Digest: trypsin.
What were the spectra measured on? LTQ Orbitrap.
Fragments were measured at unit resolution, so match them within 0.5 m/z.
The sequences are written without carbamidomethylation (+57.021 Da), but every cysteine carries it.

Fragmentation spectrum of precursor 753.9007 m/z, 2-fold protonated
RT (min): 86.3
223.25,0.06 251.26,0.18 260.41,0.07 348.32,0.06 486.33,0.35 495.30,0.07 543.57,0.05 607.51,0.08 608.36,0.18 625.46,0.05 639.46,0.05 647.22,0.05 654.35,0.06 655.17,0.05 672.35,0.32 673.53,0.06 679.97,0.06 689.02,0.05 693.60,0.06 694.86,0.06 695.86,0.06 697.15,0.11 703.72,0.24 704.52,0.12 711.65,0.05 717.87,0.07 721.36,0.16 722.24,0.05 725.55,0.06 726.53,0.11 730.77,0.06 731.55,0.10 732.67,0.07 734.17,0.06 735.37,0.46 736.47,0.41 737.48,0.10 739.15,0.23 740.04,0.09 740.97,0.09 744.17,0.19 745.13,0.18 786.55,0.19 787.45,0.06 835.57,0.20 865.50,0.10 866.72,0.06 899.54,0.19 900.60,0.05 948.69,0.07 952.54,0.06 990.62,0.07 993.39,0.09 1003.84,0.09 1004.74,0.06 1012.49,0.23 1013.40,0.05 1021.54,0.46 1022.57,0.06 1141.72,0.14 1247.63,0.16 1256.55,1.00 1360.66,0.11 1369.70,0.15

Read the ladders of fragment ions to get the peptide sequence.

Precursor record: m/z 753.9007 | charge 2+ | neutral mass 1505.787 Da.

y series read C-terminus first; origin at water plus a proton (19.018):
y2 260.41: +241.39 = possibly K/Q + L/I
y4 486.33: +225.92 = possibly E + P, or L/I + L/I
y5 672.35: +186.02 = W
y6 786.55: +114.20 = N
y7 899.54: +112.99 = L/I
y8 1012.49: +112.95 = L/I
y9 1141.72: +129.23 = E
y10 1256.55: +114.83 = D
y11 1369.70: +113.15 = L/I
Beyond the last y ion, up to the whole peptide (MH+): 137.09 = H

b series, read from the N-terminus, beginning at a proton (1.007):
b2 251.26: +250.25 = possibly H + L/I, or S + Y
b4 495.30: +244.04 = possibly D + E, or F + P, or L/I + M, or M(+15.99) + P
b5 608.36: +113.06 = L/I
b6 721.36: +113.00 = L/I
b7 835.57: +114.21 = N
b8 1021.54: +185.97 = W
b10 1247.63: +226.09 = possibly E + P, or L/I + L/I
b11 1360.66: +113.03 = L/I
Interval from the last b ion to the full peptide (MH+ less H2O): 128.12 = K/Q

Together the steps give HLDELLNW[226.09 Da]L(K/Q), with each open stretch written as its mass. Each L may be isoleucine.

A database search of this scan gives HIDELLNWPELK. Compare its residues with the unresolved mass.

226.09 = PE (calculated 226.095)
Calculated mass 1505.788 Da; observed 1505.787 Da.

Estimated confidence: confident, 99%
Fragment annotation:
223.25  a2
251.26  b2
260.41  y2
348.32  b3-H2O
486.33  y4
495.30  b4
608.36  b5
654.35  y5-H2O
672.35  y5
673.53  y5 iso1
721.36  b6
722.24  b6 iso1
786.55  y6
787.45  y6 iso1
835.57  b7
899.54  y7
900.60  y7 iso1
1012.49  y8
1013.40  y8 iso1
1021.54  b8
1022.57  b8 iso1
1141.72  y9
1247.63  b10
1256.55  y10
1360.66  b11
1369.70  y11